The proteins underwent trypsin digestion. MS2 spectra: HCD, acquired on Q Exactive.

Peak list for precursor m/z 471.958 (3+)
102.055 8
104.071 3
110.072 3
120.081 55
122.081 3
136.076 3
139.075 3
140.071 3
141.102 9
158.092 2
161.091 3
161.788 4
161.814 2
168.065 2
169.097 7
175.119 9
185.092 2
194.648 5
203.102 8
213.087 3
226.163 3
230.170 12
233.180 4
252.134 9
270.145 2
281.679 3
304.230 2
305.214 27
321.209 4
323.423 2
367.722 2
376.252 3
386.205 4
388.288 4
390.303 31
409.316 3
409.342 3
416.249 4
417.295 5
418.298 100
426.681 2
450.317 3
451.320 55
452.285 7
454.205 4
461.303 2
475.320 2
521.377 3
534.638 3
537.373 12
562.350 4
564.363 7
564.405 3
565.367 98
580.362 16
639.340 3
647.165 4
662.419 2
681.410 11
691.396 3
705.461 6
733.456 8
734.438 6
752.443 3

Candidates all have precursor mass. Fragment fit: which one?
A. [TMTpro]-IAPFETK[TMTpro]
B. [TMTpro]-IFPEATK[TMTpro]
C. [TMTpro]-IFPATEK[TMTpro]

C.

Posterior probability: 0.98
Peak labels: 418.298 [b1+]; 565.367 [b2+]; 120.081 [imm(F)]; 451.320 [y1+]; 390.303 [a1+]; 305.214 [tag ion]; 580.362 [y2+]; 537.373 [a2+]; 681.410 [y3+]; 141.102 [internal-PA-CO]; 252.134 [internal-PAT-H2O]; 733.456 [b4+]; 102.055 [imm(E)]; 169.097 [internal-PA]; 705.461 [a4+]; 734.438 [y4-H2O+]; 562.350 [y2-H2O+]; 416.249 [y5-H2O++]; 281.679 [y2-H2O++]; 752.443 [y4+]; 226.163 [y1++]; 662.419 [b3+]; 270.145 [internal-PAT]; 367.722 [y4-H2O++]